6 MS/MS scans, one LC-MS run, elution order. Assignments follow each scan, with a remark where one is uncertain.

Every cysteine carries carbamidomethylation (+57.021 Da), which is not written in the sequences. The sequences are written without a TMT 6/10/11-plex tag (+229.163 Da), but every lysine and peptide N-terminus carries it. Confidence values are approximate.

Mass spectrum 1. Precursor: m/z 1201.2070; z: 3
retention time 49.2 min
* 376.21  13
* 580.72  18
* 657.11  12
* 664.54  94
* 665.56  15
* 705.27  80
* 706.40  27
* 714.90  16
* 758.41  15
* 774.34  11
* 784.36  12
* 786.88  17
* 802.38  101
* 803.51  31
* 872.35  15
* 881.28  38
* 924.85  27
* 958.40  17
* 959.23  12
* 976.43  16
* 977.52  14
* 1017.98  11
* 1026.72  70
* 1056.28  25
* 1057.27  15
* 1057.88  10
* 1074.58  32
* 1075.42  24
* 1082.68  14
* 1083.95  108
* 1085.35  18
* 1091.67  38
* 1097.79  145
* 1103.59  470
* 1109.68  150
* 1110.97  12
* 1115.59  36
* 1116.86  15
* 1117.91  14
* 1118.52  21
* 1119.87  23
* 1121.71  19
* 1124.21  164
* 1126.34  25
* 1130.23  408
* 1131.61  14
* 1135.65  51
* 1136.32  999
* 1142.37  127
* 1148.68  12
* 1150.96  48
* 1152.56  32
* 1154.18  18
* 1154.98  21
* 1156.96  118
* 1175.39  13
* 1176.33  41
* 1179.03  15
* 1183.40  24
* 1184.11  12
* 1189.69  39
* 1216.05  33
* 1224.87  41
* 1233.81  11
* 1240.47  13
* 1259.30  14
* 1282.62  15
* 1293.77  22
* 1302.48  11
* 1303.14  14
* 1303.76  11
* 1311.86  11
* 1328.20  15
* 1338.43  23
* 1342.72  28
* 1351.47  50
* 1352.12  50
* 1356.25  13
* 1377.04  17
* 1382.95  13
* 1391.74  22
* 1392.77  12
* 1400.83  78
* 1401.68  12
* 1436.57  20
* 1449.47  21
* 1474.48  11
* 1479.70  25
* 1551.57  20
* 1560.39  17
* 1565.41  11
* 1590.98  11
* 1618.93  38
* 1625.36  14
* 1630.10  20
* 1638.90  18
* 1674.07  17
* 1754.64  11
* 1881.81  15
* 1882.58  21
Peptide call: RFGDS[+79.9663]S[+79.9663]DS[+79.9663]DNGFSSTGSTPAKPTVEK (50%); or RFGDS[+79.9663]S[+79.9663]DSDNGFSS[+79.9663]TGSTPAKPTVEK (5%); or none of these (45%)
These differ only in where the modification sits.
Measured neutral mass: 3600.599 Da
Matched peaks for the first candidate:
* 802.38 = y5+
* 664.54 = y8++ +PAK
* 881.28 = y13++
* 1026.72 = y16++ +GFS
* 1083.95 = y17++ +N
* 1224.87 = y19++ +S[+79.9663]D
* 1074.58 = y17-H2O++
* 1056.28 = b7-H3PO4+
* 1136.32 = b7-H2O+
* 1338.43 = b9-H3PO4+
* 1351.47 = b21-H3PO4++
* 1126.34 = a7+
* 705.27 = y4+ or b4+
* 803.51 = y5+ iso1
* 1057.27 = b7-H3PO4+ iso1

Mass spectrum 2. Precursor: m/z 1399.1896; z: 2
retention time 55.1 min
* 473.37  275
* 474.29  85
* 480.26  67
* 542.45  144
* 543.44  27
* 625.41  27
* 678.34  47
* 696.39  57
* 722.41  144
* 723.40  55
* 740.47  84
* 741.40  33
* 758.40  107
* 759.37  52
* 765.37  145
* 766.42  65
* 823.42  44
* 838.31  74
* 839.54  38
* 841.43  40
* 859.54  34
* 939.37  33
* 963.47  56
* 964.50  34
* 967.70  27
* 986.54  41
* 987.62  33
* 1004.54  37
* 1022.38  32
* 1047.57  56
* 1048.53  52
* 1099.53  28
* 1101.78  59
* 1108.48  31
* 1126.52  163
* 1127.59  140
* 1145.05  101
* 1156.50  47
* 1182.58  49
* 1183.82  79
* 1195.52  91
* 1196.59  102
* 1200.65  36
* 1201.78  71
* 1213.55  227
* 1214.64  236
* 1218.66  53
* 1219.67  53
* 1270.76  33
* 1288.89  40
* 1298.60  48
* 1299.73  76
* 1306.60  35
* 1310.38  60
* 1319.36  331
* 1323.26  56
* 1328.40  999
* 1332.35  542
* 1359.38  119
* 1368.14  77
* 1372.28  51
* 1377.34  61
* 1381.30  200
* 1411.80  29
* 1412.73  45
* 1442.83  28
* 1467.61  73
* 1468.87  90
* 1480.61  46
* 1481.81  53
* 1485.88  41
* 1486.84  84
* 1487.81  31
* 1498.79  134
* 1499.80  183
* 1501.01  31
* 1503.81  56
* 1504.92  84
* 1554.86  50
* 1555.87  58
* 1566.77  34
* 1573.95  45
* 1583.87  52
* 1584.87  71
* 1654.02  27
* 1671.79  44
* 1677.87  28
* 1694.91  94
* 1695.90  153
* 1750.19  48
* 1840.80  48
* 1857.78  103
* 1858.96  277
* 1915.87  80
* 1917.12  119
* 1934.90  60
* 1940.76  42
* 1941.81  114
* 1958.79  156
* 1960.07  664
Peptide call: YSPTSPTYSPTSPVYTPTS[+79.9663]PK selected as M+1 (85%); or YSPTSPTYSPTSPVYTPT[+79.9663]SPK selected as M+1 (10%)
These differ only in where the modification sits.
From protein: DNA-directed RNA polymerase II subunit RPB1 (POLR2A, P24928); Measured neutral mass: 2796.365 Da (M+1 peak); Order not shown by the fragments: Y1-S2, P3-T4, P13-V14, P17-S19, P20-K21
Matched peaks for the first candidate:
* 473.37 = y2+ +PK
* 838.31 = y5+ +PTS[+79.9663]
* 939.37 = y6+ +T
* 1298.60 = y9+ +PVY
* 1486.84 = y11+ +TS
* 1583.87 = y12+ +P
* 1934.90 = y15+ +TYS
* 480.26 = b2+ +YS
* 678.34 = b4+ +PT
* 765.37 = b5+ +S
* 963.47 = b7+ +PT
* 1126.52 = b8+ +Y
* 1213.55 = b9+ +S
* 1411.80 = b11+ +PT
* 1498.79 = b12+ +S
* 1694.91 = b14+ +PV
* 1857.78 = b15+ +Y
* 1958.79 = b16+ +T
* 542.45 = y3-H3PO4+
* 740.47 = y5-H3PO4+
* 841.43 = y6-H3PO4+
* 1004.54 = y7-H3PO4+
* 1200.65 = y9-H3PO4+
* 1485.88 = y12-H3PO4+
* 1566.77 = y12-NH3+
* 1108.48 = b8-H2O+
* 1195.52 = b9-H2O+
* 1480.61 = b12-H2O+
* 1940.76 = b16-H2O+
* 474.29 = y2+ iso1
* 543.44 = y3-H3PO4+ iso1
* 766.42 = b5+ iso1
* 964.50 = b7+ iso1
* 1127.59 = b8+ iso1
* 1487.81 = y11+ iso1

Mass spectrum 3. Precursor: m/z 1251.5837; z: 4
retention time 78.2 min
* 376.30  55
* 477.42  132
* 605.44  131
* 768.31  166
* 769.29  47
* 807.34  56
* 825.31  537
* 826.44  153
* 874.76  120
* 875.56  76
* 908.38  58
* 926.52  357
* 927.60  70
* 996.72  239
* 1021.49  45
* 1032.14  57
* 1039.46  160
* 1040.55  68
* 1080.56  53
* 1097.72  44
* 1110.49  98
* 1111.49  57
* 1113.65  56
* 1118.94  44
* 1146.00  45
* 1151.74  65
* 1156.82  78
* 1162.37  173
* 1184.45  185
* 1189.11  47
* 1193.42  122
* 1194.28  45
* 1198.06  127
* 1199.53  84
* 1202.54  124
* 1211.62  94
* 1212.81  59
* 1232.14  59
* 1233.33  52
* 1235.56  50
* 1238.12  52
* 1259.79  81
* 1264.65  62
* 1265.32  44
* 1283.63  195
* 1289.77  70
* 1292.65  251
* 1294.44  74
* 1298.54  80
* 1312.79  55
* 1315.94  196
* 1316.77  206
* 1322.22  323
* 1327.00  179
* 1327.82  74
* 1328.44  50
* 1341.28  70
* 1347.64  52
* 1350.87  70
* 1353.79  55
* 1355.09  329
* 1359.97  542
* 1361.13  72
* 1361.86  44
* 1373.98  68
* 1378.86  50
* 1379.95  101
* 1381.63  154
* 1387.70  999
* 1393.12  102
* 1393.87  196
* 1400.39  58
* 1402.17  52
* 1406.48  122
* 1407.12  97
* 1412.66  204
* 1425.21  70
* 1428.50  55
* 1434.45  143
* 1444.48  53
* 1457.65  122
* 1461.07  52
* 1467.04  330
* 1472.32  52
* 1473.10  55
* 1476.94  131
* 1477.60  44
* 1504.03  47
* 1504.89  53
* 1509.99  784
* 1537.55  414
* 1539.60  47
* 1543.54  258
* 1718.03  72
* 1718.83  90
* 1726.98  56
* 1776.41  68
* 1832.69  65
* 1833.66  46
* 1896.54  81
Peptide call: KKGELM[+15.9949]ENDQDAMEYS[+79.9663]S[+79.9663]EEEEVDLQTALTGYQTK selected as M+1 (55%); or KKGELM[+15.9949]ENDQDAMEY[+79.9663]SS[+79.9663]EEEEVDLQTALTGYQTK selected as M+1 (25%); or KKGELM[+15.9949]ENDQDAMEY[+79.9663]S[+79.9663]SEEEEVDLQTALTGYQTK selected as M+1 (10%)
These differ only in where the modification sits.
From protein: Probable ATP-dependent RNA helicase DDX46 (DDX46, Q7L014); Measured neutral mass: 5002.306 Da (M+1 peak)
Matched peaks for the first candidate:
* 376.30 = y1+ +K
* 477.42 = y2+ +T
* 605.44 = y3+ +Q
* 768.31 = y4+ +Y
* 825.31 = y5+ +G
* 926.52 = y6+ +T
* 1039.46 = y7+ +L
* 1110.49 = y8+ +A
* 1211.62 = y9+ +T
* 874.76 = b9++
* 996.72 = b11++ +QD
* 1032.14 = b12++ +A
* 1097.72 = b13++ +M
* 1162.37 = b14++ +E
* 1539.60 = b19++
* 1184.45 = b23+++
* 1896.54 = b25++ +LQ
* 1298.54 = b26+++ +T
* 1322.22 = b27+++ +A
* 1359.97 = b28+++ +L
* 807.34 = y5-H2O+
* 1021.49 = y7-H2O+
* 1193.42 = y9-H2O+
* 1113.65 = b4-NH3+
* 1361.86 = b17-H3PO4++
* 1726.98 = b23-H3PO4++
* 1327.00 = b16++ or b28-H3PO4+++
* 769.29 = y4+ iso1
* 826.44 = y5+ iso1
* 1040.55 = y7+ iso1
* 1111.49 = y8+ iso1
* 1194.28 = y9-H2O+ iso1
* 1212.81 = y9+ iso1

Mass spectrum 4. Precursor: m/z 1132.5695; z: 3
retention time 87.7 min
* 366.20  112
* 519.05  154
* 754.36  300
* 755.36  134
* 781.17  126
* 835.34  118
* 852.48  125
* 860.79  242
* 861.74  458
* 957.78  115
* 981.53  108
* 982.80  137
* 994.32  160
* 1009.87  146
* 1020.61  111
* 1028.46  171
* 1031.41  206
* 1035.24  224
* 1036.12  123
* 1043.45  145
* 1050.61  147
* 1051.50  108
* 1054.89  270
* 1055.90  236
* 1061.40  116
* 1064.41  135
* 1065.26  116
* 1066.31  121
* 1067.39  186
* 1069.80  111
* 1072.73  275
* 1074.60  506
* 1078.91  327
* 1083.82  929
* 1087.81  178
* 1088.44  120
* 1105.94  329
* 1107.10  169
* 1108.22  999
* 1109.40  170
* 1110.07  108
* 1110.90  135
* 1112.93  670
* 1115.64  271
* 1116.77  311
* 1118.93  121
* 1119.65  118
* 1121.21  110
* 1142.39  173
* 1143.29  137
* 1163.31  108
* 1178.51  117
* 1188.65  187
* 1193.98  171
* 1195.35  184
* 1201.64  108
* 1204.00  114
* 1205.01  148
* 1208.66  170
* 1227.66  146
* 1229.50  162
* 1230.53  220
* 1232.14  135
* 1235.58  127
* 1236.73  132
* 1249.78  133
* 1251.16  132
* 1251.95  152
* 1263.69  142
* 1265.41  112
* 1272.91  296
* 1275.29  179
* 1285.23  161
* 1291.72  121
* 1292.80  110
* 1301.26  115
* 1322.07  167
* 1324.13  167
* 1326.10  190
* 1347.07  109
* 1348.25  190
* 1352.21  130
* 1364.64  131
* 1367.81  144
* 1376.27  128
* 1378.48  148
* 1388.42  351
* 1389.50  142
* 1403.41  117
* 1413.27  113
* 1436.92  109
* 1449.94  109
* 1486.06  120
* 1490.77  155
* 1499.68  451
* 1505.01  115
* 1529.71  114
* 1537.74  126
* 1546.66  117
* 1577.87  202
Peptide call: APTAALPQGVVMAAS[+79.9663]PGSLHSPQQLAEEATR selected as M+1 (15%); or APTAALPQGVVMAASPGSLHS[+79.9663]PQQLAEEATR selected as M+1 (10%); or VIVVDENDNAPQFM[+15.9949]TVEYRASVRADVGR (10%); or none of these (65%)
Measured neutral mass: 3394.687 Da (M+1 peak)
Matched peaks for the first candidate:
* 1142.39 = y10+
* 1229.50 = y11+ +S
* 1208.66 = y23++
* 1272.91 = y24++ +Q
* 1413.27 = y27++ +ALP
* 1499.68 = y29++ +TA
* 1436.92 = b13+
* 1083.82 = b20++
* 1028.46 = y9-NH3+
* 1074.60 = b20-H2O++
* 754.36 = b6+ or y21+++
* 1143.29 = y10+ iso1

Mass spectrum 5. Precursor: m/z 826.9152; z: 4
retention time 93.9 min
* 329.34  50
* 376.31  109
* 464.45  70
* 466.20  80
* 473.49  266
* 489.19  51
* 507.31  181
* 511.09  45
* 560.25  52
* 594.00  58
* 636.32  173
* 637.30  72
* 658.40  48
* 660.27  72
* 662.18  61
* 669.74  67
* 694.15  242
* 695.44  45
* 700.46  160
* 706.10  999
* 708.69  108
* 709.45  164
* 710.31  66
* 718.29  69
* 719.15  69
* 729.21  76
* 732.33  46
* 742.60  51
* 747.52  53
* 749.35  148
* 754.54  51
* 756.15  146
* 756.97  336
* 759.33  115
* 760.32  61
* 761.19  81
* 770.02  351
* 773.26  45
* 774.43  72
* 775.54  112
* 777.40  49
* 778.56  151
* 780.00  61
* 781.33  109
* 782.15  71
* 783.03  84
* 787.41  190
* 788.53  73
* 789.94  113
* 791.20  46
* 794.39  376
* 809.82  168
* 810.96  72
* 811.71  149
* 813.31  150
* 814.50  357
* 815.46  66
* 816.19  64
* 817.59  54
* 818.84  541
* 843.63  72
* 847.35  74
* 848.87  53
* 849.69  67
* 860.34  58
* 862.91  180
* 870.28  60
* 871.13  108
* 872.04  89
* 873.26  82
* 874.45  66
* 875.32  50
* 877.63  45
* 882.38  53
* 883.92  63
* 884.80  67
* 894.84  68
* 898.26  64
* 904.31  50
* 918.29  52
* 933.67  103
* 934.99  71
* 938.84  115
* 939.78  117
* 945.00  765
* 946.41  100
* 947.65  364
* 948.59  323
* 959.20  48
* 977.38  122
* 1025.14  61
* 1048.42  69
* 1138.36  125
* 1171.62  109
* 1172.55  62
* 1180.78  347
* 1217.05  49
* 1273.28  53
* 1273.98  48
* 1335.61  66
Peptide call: VPT[+79.9663]PSSVASAETN[+0.9840]SQQPGPDVPVLEMK (50%); or VPT[+79.9663]PSSVASAETNSQQPGPDVPVLEMK selected as M+1 (15%); or VPT[+79.9663]PSSVASAETNSQ[+0.9840]QPGPDVPVLEMK (15%); or none of these (20%)
A deamidated peptide is hard to tell from a heavier isotope of the unmodified one.
Measured neutral mass: 3303.632 Da
Matched peaks for the first candidate:
* 376.31 = y1+ +K
* 507.31 = y2+ +M
* 636.32 = y3+ +E
* 749.35 = y4+ +L
* 473.49 = y6++ +PV
* 706.10 = y11++
* 770.02 = y12++ +Q
* 877.63 = y14++ +SQ
* 934.99 = y15++ +N[+0.9840]
* 329.34 = b1+ +V
* 977.38 = b7+
* 1048.42 = b8+ +A
* 1335.61 = b11+ +SAE
* 1180.78 = b21++
* 860.34 = b6-H2O+
* 938.84 = b16-H2O++
* 1171.62 = b21-H2O++
* 947.65 = b17-H3PO4++ or b16++
* 637.30 = y3+ iso1

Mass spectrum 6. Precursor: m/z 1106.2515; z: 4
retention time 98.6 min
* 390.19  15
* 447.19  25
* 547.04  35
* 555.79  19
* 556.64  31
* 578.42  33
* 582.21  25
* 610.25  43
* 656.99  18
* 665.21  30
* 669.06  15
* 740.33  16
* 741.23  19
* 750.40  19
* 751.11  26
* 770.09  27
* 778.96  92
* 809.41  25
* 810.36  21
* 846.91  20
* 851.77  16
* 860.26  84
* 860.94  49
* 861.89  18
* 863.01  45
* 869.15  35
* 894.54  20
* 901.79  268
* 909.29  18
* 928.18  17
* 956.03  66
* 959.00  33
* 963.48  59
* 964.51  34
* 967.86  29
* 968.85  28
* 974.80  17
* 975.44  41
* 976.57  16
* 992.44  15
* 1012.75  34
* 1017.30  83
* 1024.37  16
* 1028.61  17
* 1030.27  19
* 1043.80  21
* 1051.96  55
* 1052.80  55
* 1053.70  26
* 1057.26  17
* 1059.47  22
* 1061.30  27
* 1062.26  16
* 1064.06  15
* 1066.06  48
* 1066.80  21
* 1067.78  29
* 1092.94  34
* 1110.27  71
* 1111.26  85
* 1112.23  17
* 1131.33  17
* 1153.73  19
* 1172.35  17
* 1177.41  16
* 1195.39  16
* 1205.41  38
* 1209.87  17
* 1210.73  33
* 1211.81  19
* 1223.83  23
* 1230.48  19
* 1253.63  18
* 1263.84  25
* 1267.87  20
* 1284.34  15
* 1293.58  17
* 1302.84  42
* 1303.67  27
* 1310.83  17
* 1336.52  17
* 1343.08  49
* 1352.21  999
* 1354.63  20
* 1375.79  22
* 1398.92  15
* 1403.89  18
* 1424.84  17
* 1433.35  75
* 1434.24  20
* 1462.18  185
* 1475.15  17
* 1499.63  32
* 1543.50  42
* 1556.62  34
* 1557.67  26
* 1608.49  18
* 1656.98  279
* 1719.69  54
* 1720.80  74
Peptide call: SNFSSGPGFPEYGYPADTVWPAMEQVS[+79.9663]SRPTS[+79.9663]PEK selected as M+1 (25%); or SNFSSGPGFPEYGYPADTVWPAMEQ[+0.9840]VSSRPT[+79.9663]S[+79.9663]PEK (25%); or SNFSSGPGFPEYGYPADTVWPAMEQVSS[+79.9663]RPTS[+79.9663]PEK selected as M+1 (15%); or SNFSSGPGFPEYGYPADTVWPAMEQVSSRPT[+79.9663]S[+79.9663]PEK selected as M+1 (10%); or none of these (25%)
Measured neutral mass: 4420.977 Da (M+1 peak)
Matched peaks for the first candidate:
* 1017.30 = y15++
* 901.79 = y21+++
* 1433.35 = y22++ +Y
* 578.42 = b3+ +SNF
* 665.21 = b4+ +S
* 809.41 = b6+ +SG
* 963.48 = b8+ +PG
* 1499.63 = b12+
* 1556.62 = b13+ +G
* 778.96 = b13++
* 1719.69 = b14+ +Y
* 860.26 = b14++
* 967.86 = y15-H3PO4++
* 964.51 = b8+ iso1
* 1557.67 = b13+ iso1

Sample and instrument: The sample comes from Homo sapiens. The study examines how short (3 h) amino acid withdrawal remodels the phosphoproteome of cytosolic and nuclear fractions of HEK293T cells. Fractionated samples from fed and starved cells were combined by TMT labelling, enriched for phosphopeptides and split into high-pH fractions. Conditions of this sample: strain: HEK293T; material: cells; extract: phosphopeptide enrichment (Fe-NTA); fraction: 6. Protein digestion was performed with trypsin. Fragmentation: CID; instrument: Orbitrap Fusion Lumos. Expect fragment mass errors of up to 0.5 m/z.